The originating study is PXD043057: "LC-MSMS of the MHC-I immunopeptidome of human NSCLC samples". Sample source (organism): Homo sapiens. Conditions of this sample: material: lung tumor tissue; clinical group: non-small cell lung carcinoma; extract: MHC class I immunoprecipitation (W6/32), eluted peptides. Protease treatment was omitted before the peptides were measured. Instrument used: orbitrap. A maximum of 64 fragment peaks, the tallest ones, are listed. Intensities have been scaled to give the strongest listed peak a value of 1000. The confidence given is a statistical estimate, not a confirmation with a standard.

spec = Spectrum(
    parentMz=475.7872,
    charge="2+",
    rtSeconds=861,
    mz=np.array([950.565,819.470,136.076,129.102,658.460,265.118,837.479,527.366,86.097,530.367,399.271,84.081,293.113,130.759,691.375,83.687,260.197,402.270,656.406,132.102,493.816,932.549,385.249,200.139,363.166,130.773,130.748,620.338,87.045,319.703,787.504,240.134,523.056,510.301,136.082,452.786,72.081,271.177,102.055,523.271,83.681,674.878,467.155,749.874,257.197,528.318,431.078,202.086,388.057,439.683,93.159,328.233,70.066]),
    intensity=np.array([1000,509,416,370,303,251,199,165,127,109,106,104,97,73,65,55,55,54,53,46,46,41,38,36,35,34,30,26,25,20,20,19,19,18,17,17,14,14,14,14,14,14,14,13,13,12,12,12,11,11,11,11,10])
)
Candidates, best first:
1. YEKKAAKL | 0.99
Mods: none
Formula: C44H75N11O12
Error: +0.2 ppm
Explained intensity: 70%
Backbone bonds with an ion: 7 of 7
Neutral mass: 949.560 Da
Matched peaks: prec (950.565) | b(7) (819.470) | imm Y (136.076) | y(6) (658.460) | a(2) (265.118) | imm L/I (86.097) | y(5) (530.367) | internal-KKAA (399.271) | imm K-NH3 (84.081) | b(2) (293.113) | b(6) (691.375) | y(2) (260.197) | y(4) (402.270) | y(1) (132.102) | internal-KA (200.139) | b(5) (620.338) | y(7) (787.504) | internal-KAA (271.177) | imm E (102.055) | internal-KK (257.197) | internal-KKA (328.233)